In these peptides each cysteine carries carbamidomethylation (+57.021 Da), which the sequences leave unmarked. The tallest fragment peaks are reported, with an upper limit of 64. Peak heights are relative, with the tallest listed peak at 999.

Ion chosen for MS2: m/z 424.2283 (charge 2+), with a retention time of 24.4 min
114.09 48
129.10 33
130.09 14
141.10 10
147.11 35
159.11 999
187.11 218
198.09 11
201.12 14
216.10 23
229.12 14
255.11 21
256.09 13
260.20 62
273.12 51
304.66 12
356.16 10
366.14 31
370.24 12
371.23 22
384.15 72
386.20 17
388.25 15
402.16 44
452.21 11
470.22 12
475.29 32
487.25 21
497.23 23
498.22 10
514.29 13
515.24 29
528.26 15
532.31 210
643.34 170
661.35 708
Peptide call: SVEGSQLK
Confidence: 99%
PTMs: none | Monoisotopic mass: 846.4447 Da | Precursor mass error: -3.1 ppm | Bond coverage: 6 of 7 | From protein: Leucine-rich repeats and immunoglobulin-like domains protein 1 (LRIG1, Q96JA1) | Location: 129-136 | Organism: Homo sapiens | Neutral mass: 846.442 Da | Residues whose order the peaks leave open: S1-V2
Annotation: 159.11 (a2) | 661.35 (y6) | 187.11 (b2) | 532.31 (y5) | 643.34 (y6-H2O) | 260.20 (y2) | 273.12 (internal-GSQ) | 402.16 (internal-EGSQ) | 147.11 (y1) | 129.10 (y1-H2O) | 475.29 (y4) | 216.10 (internal-SQ) | 371.23 (y3-NH3) | 255.11 (internal-GSQ-H2O) | 386.20 (internal-GSQL) | 388.25 (y3) | 201.12 (internal-VE-CO) | 229.12 (internal-VE) | 130.09 (y1-NH3) | 514.29 (y5-H2O) | 370.24 (y3-H2O) | 198.09 (internal-SQ-H2O)

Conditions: The biological material was derived from Homo sapiens. For digestion, trypsin was used. Ions fragmented via HCD.